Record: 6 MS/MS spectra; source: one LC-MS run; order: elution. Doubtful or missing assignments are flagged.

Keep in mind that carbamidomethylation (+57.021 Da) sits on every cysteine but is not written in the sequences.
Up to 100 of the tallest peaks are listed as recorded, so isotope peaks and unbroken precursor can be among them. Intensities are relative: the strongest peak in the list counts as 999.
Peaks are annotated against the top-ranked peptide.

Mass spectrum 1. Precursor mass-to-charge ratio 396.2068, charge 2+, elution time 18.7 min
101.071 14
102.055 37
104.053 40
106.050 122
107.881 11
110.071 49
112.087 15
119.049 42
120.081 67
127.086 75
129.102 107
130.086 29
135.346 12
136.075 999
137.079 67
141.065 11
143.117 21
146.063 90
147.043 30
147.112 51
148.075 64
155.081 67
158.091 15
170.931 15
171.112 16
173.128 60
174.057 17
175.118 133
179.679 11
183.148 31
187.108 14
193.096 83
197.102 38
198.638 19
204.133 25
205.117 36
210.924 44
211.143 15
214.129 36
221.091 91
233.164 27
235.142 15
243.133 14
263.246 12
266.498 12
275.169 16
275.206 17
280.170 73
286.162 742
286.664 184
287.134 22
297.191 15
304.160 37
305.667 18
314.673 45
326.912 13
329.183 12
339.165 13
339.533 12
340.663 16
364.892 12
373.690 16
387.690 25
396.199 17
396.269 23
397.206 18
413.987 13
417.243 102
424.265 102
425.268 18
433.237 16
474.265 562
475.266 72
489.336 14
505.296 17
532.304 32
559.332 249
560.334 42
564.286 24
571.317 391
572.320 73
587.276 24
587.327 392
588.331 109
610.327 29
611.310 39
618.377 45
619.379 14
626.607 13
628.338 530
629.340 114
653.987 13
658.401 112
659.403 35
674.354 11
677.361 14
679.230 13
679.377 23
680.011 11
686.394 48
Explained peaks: 175.118 y1 +R | 304.160 y2 +E | 417.243 y3 +L | 474.265 y4 +G | 571.317 y5 +P | 286.162 y5(2+) | 628.338 y6 +G | 314.673 y6(2+) | 221.091 b2 +YG | 158.091 y1-17 | 287.134 y2-17 | 610.327 y6-18 | 611.310 y6-17 | 305.667 y6-18(2+) | 193.096 a2 | 387.690 p-17(2+) | 127.086 GP-28 internal | 143.117 GL-28 internal | 155.081 GP internal | 171.112 GL internal | 243.133 LE internal | 397.206 PGLE internal | 102.055 imm(E) | 112.087 imm(R-17) | 136.075 imm(Y) | 137.079 imm(Y)+i | 286.664 y5(2+)+i | 475.266 y4+i | 572.320 y5+i | 629.340 y6+i
First choice: YGPGLER, 99%
Mods: none
Mass error: +2.1 ppm
Intensity explained: 62%
Protein: Filamin-A-like (LOC116305872, A0A6P8IWE9)
Observed mass: 790.399 Da
Specificity: one end was not made by the enzyme

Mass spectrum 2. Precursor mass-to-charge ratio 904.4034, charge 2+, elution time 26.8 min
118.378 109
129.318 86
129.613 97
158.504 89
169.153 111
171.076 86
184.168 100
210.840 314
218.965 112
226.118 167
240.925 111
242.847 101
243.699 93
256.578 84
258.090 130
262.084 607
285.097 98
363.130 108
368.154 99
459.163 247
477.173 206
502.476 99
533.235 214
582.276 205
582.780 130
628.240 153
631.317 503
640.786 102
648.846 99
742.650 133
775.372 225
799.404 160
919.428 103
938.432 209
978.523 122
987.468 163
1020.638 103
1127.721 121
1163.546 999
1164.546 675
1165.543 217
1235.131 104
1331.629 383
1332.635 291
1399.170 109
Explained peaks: 533.235 y5 | 775.372 y8 +GGK | 938.432 y9 +Y | 1163.546 y11 +PQ | 582.276 y11(2+) | 1331.629 y13 +PA | 262.084 b2 +TC | 363.130 b3 +T | 477.173 b4 +N | 459.163 b4-18 | 628.240 b6-17 | 226.118 PQ internal | 258.090 PC internal | 631.317 PQYGGK internal | 582.780 y11(2+)+i | 1164.546 y11+i | 1165.543 y11+2i | 1332.635 y13+i
First choice: TCTNPAPQYGGKPCVGT, 90%
Mods: only the fixed ones
Mass error: -5.9 ppm
Intensity explained: 65%
Protein: Uncharacterized protein LOC116303960 (LOC116303960, A0A6P8IT64)
Observed mass: 1806.792 Da
Specificity: one end was not made by the enzyme

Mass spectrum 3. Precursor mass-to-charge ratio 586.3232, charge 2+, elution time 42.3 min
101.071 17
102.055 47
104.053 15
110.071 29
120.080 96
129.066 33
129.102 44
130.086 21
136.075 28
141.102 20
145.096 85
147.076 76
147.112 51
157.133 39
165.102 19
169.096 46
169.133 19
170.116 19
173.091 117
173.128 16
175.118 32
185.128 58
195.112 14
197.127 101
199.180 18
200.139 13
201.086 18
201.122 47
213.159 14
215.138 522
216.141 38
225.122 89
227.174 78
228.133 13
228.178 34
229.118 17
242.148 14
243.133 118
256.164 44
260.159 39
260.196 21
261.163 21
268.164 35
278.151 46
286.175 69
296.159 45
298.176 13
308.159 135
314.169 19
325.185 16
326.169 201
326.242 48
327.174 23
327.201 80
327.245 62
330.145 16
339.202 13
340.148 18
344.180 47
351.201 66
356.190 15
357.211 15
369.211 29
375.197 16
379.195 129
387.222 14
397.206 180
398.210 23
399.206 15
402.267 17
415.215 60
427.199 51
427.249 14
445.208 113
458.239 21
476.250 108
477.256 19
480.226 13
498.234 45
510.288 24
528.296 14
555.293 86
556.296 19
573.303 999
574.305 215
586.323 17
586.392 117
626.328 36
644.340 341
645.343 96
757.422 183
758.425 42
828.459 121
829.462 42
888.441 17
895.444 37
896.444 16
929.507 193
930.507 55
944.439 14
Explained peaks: 147.112 y1 +K | 278.151 y2 +M | 379.195 y3 +T | 476.250 y4 +P | 573.303 y5 +P | 644.340 y6 +A | 757.422 y7 +L | 929.507 y9 +AT | 243.133 b2 +EI | 314.169 b3 +A | 415.215 b4 +T | 528.296 b5 +L | 129.102 y1-18 | 130.086 y1-17 | 458.239 y4-18 | 555.293 y5-18 | 626.328 y6-18 | 225.122 b2-18 | 296.159 b3-18 | 397.206 b4-18 | 510.288 b5-18 | 102.055 a1 | 215.138 a2 | 286.175 a3 | 387.222 a4 | 586.323 p(2+) | 141.102 AP-28 internal | 145.096 AT-28 internal | 157.133 IA-28 internal | 169.096 AP internal | 173.091 AT internal | 185.128 IA internal | 195.112 PP internal | 330.145 PTM internal | 357.211 ATLA internal | 427.199 PPTM internal | 104.053 imm(M) | 216.141 a2+i | 398.210 b4-18+i | 477.256 y4+i | 556.296 y5-18+i | 574.305 y5+i | 645.343 y6+i | 758.425 y7+i | 930.507 y9+i
First choice: EIATLAPPTMK, 75%
Observed mass: 1170.632 Da

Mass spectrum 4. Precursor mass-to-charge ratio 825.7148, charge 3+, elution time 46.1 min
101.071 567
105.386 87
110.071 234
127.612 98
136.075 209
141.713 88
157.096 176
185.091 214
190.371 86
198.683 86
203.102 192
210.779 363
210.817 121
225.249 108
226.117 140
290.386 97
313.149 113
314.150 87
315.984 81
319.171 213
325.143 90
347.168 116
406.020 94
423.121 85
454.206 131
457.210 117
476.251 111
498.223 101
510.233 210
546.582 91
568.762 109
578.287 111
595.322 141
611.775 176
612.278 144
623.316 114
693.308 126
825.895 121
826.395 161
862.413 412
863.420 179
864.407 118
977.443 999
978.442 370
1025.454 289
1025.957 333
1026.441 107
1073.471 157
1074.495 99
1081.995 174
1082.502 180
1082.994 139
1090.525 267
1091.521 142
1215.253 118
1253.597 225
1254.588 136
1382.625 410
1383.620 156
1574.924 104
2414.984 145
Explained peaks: 319.171 y3 +GSR | 862.413 y8 | 977.443 y9 +N[Deamidated] | 1090.525 y10 +I | 1253.597 y11 +Y | 1382.625 y12 +E | 1025.454 y18(2+) | 1081.995 y19(2+) +I | 185.091 b2 +SP | 313.149 b3 +Q | 611.775 b11(2+) | 693.308 b12(2+) +Y | 157.096 a2 | 226.117 PQ internal | 101.071 imm(Q) | 110.071 imm(H) | 136.075 imm(Y) | 612.278 b11(2+)+i | 863.420 y8+i | 978.442 y9+i | 1025.957 y18(2+)+i | 1082.502 y19(2+)+i | 1091.521 y10+i | 1383.620 y12+i
First choice: SPQICVGDHVEYIN[Deamidated]GQCVVGSR, 90%
Mods: deamidation on N14
Mass error: -3.7 ppm
Intensity explained: 59%
Protein: PDZ domain-containing protein GIPC1-like (LOC116293059, A0A6P8HKH9)
Observed mass: 2474.123 Da

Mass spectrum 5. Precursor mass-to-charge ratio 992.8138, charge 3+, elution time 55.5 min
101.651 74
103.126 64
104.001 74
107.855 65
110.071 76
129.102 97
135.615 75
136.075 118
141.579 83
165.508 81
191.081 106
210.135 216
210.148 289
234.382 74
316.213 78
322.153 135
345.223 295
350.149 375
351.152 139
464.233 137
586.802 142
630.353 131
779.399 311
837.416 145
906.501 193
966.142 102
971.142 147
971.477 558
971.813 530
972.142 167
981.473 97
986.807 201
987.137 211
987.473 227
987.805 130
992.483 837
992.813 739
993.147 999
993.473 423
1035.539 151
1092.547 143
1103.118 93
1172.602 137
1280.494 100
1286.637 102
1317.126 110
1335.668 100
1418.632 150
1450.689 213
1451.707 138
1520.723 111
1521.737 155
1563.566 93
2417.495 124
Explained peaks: 345.223 y3 +GLR | 630.353 y6 +GID | 906.501 y8 +YL | 1035.539 y9 +E | 1172.602 y10 +H | 586.802 y10(2+) | 1286.637 y11 +N | 779.399 y14(2+) +GTL | 1418.632 b12 | 971.142 p-64(3+) | 986.807 p-17(3+) | 992.483 p(3+) | 110.071 imm(H) | 136.075 imm(Y) | 971.477 p-64(3+)+i | 971.813 p-64(3+)+2i | 972.142 p-64(3+)+3i | 987.137 p-17(3+)+i | 987.473 p-17(3+)+2i | 987.805 p-17(3+)+3i | 992.813 p(3+)+i | 993.147 p(3+)+2i
First choice: KAEQQM[Oxidation]CQGILDGTLNHEYLGIDGLR via the M+1 peak, 80%
Observed mass: 2975.420 Da (M+1 peak)

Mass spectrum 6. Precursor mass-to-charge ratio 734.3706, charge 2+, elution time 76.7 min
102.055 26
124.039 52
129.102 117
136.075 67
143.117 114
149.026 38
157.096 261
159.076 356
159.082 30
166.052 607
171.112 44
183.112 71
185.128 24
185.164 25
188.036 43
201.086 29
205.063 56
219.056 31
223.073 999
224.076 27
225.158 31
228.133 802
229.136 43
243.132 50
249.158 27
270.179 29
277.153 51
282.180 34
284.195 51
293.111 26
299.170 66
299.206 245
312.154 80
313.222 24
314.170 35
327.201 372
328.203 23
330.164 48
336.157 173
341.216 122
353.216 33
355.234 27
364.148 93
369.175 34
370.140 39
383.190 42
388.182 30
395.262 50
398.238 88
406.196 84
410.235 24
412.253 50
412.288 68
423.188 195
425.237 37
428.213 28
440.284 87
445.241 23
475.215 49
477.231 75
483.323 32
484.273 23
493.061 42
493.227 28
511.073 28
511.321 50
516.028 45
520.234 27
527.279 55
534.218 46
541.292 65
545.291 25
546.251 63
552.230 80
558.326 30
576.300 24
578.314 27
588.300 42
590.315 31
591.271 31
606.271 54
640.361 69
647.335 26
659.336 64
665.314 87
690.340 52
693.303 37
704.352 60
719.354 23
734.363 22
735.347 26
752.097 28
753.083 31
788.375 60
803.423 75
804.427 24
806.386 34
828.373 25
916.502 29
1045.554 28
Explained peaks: none made
First choice: unidentified
Observed mass: 1466.727 Da

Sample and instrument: Sample species: Actinia fragacea. Recorded for this sample: extract: SDT buffer protein extract, trypsin digest. The protease here was trypsin. Instrument | Q Exactive HF.